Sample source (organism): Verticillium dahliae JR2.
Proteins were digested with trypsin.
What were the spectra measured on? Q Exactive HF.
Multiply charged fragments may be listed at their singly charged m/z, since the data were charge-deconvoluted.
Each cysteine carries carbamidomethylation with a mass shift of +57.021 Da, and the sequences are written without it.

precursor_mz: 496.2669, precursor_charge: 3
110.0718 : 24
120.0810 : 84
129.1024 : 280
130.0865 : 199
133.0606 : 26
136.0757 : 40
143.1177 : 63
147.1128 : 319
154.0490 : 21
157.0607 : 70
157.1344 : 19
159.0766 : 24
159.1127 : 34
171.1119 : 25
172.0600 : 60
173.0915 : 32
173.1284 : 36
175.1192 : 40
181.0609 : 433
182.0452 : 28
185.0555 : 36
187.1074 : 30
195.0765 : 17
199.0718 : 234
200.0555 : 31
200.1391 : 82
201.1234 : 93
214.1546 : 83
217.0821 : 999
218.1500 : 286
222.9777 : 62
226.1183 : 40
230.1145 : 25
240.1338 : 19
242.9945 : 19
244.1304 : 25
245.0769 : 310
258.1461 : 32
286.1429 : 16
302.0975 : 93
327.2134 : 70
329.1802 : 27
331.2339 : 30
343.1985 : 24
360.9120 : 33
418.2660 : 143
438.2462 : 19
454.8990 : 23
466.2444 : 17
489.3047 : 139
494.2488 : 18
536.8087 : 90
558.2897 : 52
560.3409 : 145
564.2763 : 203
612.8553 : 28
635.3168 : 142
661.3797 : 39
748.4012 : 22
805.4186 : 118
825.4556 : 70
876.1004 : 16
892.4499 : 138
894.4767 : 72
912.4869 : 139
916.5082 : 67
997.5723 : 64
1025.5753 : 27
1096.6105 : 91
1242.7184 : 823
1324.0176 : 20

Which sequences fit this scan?
DEGIRPGTTAASLAK [almost certain, 99%]

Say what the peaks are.
129.1024  y1-H2O
130.0865  y1-NH3
143.1177  internal-GI-CO
147.1128  y1
159.0766  internal-GT
171.1119  internal-GI
173.0915  internal-TA
200.1391  y2-H2O
201.1234  y2-NH3
217.0821  a2
218.1500  y2
226.1183  internal-TAA-H2O
230.1145  internal-AAS
244.1304  internal-TAA
245.0769  b2
286.1429  b5++
302.0975  b3
327.2134  internal-GIR
331.2339  y3
343.1985  internal-AASL
418.2660  y4
489.3047  y5
536.8087  y11++
560.3409  y6
612.8553  y13-H2O++
916.5082  y10
1242.7184  y13

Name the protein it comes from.
3-ketoacyl-CoA thiolase (BJF96_g5580, A0A2J8C2M8), residues 235 to 249.